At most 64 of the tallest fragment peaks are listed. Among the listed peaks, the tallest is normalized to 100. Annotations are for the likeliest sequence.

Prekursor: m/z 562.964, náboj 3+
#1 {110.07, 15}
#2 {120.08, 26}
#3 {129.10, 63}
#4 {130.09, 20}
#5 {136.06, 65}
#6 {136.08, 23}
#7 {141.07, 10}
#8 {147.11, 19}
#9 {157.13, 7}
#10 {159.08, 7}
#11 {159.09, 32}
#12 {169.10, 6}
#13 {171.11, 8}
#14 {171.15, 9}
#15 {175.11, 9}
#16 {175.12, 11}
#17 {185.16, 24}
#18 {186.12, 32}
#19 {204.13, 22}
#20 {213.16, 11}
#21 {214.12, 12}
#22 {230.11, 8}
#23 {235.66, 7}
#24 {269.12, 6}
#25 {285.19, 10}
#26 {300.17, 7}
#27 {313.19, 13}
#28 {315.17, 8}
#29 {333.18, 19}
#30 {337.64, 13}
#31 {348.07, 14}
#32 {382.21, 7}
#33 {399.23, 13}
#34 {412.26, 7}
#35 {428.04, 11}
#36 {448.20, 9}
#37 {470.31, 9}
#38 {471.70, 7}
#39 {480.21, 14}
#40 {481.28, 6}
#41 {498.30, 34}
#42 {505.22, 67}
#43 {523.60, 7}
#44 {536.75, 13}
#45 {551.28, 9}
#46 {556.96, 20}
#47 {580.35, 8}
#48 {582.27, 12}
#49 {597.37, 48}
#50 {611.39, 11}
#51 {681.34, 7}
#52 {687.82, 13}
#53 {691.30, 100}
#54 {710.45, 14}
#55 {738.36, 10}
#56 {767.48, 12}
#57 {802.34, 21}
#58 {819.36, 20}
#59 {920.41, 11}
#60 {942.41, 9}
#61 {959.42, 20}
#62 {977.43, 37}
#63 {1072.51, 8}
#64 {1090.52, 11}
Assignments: 147.11: y1+ +K; 204.13: y2+ +G; 333.18: y3+ +E; 448.20: y4+ +D; 505.22: y5+ +G; 691.30: y6+ +W; 819.36: y7+ +Q; 920.41: y8+ +T; 977.43: y9+ +G; 1090.52: y10+ +L; 186.12: b2+ +GK; 300.17: b3+ +N; 399.23: b4+ +V; 498.30: b5+ +V; 597.37: b6+ +V; 710.45: b7+ +L; 767.48: b8+ +G; 129.10: y1-H2O+; 130.09: y1-NH3+; 315.17: y3-H2O+; 337.64: y6-NH3++; 802.34: y7-NH3+; 959.42: y9-H2O+; 480.21: y9-H2O++; 1072.51: y10-H2O+; 536.75: y10-H2O++; 169.10: b2-NH3+; 382.21: b4-NH3+; 481.28: b5-NH3+; 580.35: b6-NH3+; 470.31: a5+; 556.96: precursor-H2O+++; 141.07: GT-H2O internal; 159.08: GT internal; 171.11: LG internal; 185.16: VL-CO internal; 213.16: VL internal; 214.12: NV internal; 230.11: TQ internal; 313.19: NVV internal; 412.26: NVVV internal; 159.09: immonium W
Top hit: GKNVVVLGTQWGDEGK
Chance of being right: 99%
Molecular formula: C74H119N21O24
Calculated monoisotopic mass: 1685.8737 Da
Backbone bonds with an ion: 14 of 15
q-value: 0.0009
Precursor neutral mass: 1685.870 Da

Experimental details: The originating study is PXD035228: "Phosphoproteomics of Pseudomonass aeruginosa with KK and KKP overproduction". The sample material stems from Pseudomonas aeruginosa PAO1. The sample: strain: PAO1; genotype: overexpression of pfkA-pfkB-pfpC (KKP) from pHERD20T; treatment: L-arabinose induction; medium: LB with ampicillin. Protease used: trypsin. The fragmentation method was HCD, and the measurements were made on Q Exactive HF.